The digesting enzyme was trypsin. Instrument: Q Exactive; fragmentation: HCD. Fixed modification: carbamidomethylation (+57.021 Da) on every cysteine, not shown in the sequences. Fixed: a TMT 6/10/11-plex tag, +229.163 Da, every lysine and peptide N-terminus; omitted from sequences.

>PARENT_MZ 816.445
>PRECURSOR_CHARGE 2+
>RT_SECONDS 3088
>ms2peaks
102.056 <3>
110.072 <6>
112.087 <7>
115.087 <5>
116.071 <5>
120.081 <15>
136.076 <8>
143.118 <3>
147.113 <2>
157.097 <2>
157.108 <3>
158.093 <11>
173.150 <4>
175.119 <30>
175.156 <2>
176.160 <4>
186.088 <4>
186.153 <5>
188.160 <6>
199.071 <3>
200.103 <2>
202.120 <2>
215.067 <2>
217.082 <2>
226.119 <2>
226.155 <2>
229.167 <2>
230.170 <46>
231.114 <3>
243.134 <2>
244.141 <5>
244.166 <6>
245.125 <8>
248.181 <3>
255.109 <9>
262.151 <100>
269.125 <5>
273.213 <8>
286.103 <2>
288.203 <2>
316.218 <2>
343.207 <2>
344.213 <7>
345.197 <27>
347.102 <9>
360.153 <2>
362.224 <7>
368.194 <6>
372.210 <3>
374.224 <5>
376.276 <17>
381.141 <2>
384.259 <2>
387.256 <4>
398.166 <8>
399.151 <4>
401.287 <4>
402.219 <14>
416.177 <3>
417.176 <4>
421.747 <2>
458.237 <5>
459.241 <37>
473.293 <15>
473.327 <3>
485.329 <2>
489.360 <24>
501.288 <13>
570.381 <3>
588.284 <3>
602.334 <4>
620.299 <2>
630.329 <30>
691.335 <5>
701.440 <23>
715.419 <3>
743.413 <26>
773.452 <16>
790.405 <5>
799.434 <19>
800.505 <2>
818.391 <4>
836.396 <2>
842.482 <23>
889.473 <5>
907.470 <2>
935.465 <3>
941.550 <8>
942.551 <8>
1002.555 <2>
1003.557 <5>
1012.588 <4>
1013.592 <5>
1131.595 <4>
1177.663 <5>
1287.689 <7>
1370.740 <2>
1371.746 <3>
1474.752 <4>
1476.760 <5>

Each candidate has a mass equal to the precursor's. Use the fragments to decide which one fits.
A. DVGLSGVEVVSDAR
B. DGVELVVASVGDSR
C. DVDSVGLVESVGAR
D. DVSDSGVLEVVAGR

The answer is B. Totals of matched b and y ions: 5 for A, 18 for B, 3 for C and 4 for D.

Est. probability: 0.99
Fragment matches:
E immonium	102.056
R-NH3 immonium	112.087
internal GV	157.097
y(1)-H2O	157.108
y(1)-NH3	158.093
y(1)	175.119
tag ion	230.170
internal EL	243.134
y(2)-H2O	244.141
y(2)-NH3	245.125
y(2)	262.151
b(1)	345.197
y(3)-NH3	360.153
a(2)	374.224
b(2)	402.219
y(4)-NH3	417.176
a(3)	473.293
b(3)	501.288
a(4)	602.334
y(6)	620.299
b(4)	630.329
y(7)	691.335
a(5)	715.419
b(5)	743.413
y(8)	790.405
b(6)	842.482
y(9)	889.473
b(7)	941.550
b(7) M+1	942.551
y(10)	1002.555
b(8)	1012.588
b(8) M+1	1013.592
y(11)	1131.595
y(13)	1287.689
b(12)	1370.740